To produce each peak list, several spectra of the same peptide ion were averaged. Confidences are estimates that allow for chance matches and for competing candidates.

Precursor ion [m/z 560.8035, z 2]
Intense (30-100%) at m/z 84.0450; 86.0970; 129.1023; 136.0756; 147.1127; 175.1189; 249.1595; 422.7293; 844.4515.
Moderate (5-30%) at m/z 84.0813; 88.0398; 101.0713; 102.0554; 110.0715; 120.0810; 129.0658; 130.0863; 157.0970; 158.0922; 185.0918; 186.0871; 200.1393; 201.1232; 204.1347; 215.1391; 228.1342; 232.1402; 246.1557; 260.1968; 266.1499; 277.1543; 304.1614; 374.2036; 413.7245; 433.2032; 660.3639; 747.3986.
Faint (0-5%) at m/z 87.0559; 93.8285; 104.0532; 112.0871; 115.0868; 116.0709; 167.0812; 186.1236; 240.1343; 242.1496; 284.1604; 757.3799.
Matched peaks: 175.12 -> y1, 304.16 -> y2, 433.20 -> y3, 660.36 -> y5, 747.40 -> y6, 844.45 -> y7, 422.73 -> y7^2, 277.15 -> b2, 374.20 -> b3, 158.09 -> y1-17, 413.72 -> y7-18^2, 249.16 -> a2, 157.10 -> int. PS-28, 167.08 -> int. PS-18, 185.09 -> int. PS, 266.15 -> int. PSV-18, 284.16 -> int. PSV, 84.05 -> imm. E-18, 84.08 -> imm. K-17, 86.10 -> imm. L/I, 102.06 -> imm. E, 112.09 -> imm. R-17, 136.08 -> imm. Y
Interpretation: YIPSVKEER
Reliability: near certain
PTMs: none; Calculated monoisotopic mass: 1119.5924 Da; Matched intensity: 72%; Bond coverage: 6 of 8

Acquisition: organism=Escherichia coli. Dissociation method: HCD.